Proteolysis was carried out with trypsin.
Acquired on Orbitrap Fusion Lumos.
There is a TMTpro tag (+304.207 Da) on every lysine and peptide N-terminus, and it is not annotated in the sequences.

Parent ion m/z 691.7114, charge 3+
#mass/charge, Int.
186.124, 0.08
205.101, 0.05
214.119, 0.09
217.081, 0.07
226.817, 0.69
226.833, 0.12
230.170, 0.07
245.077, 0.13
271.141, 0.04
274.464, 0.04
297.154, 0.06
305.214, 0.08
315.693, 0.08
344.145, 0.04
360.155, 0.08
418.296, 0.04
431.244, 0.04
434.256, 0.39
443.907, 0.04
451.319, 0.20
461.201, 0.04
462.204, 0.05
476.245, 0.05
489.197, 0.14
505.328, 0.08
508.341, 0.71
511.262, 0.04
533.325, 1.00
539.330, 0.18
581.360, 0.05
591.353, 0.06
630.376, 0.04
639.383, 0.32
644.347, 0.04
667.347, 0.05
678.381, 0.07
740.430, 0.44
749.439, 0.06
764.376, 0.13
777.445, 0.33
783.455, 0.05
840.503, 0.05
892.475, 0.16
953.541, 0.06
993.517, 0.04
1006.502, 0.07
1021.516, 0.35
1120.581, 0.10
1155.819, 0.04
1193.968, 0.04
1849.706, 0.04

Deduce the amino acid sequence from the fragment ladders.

Taking the precursor at m/z 691.7114 with its charge of 3+, we get a neutral mass of 2072.112 Da.

Reading from the C-terminal end, the y series starts at water plus a proton (19.018):
y1 451.319: +432.301 = K(+304.21)
y2 508.341: +57.022 = G
y3 639.383: +131.042 = M
y4 740.430: +101.047 = T
y6 953.541: +213.111 = tentatively G + R, or N + V, order unknown
Taking the last y ion from MH+ leaves 1119.58 = a gap that this step does not resolve

Series: b; read from: N-terminus; start: a proton (1.007):
b1 434.256: +433.249 = E with the terminal +304.21
b2 533.325: +99.069 = V
b3 630.376: +97.051 = P
b4 777.445: +147.069 = F
b5 892.475: +115.030 = possibly D
b6 1021.516: +129.041 = E
b7 1120.581: +99.065 = V

Reading, N- to C-terminus: EVPF[115.030]EV[213.111]TMGK (unresolved stretches are given as masses).

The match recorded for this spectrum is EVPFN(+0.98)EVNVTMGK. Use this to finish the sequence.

N(+0.98) weighs 115.027, for the gap of 115.030.
NV weighs 213.111, for the gap of 213.111.
Calculated mass 2072.111 Da; observed 2072.112 Da.

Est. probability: 99%
Annotation:
451.319 → y1 +K
508.341 → y2 +G
639.383 → y3 +M
740.430 → y4 +T
953.541 → y6 +NV
434.256 → b1 +E
533.325 → b2 +V
630.376 → b3 +P
777.445 → b4 +F
892.475 → b5 +N(+0.98)
1021.516 → b6 +E
1120.581 → b7 +V
505.328 → a2
993.517 → a6
186.124 → int. VN-CO
214.119 → int. VN
217.081 → int. N(+0.98)E-CO
245.077 → int. N(+0.98)E
344.145 → int. N(+0.98)EV
360.155 → int. PFN(+0.98)
489.197 → int. PFN(+0.98)E
305.214 → intact tag